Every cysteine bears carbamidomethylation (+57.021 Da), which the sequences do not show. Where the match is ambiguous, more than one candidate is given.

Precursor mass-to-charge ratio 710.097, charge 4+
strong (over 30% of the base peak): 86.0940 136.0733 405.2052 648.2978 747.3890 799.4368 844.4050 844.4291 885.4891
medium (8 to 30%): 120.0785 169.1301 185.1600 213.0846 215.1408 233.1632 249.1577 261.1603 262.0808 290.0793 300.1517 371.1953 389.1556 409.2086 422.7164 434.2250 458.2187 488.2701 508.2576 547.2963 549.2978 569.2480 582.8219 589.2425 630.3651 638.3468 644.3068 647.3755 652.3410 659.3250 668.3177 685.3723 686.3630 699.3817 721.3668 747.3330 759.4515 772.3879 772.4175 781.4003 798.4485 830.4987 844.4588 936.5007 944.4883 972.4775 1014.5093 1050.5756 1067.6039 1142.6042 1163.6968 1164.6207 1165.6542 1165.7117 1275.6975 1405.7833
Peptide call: CEVEAPGPVHVYWLLDGAPVQDTER (confidence 0.90)
Calculated monoisotopic mass: 2836.3490 Da
Intensity explained: 25%
Cleavages seen: 6 of 24
Source protein: Inactive tyrosine-protein kinase 7 (PTK7, Q13308)
Measured neutral mass: 2836.359 Da
Ion assignments:
m/z 405.2052: y3
m/z 648.2978: y5
m/z 844.4050: y7
m/z 422.7164: y7^2
m/z 972.4775: y9
m/z 290.0793: b2
m/z 389.1556: b3
m/z 262.0808: a2
m/z 86.0940: imm(L/I)
m/z 136.0733: imm(Y)

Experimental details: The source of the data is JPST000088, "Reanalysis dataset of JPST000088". Organism(s): Homo sapiens. The protein sample was treated with trypsin for digestion. Spectra were acquired on TripleTOF 5600.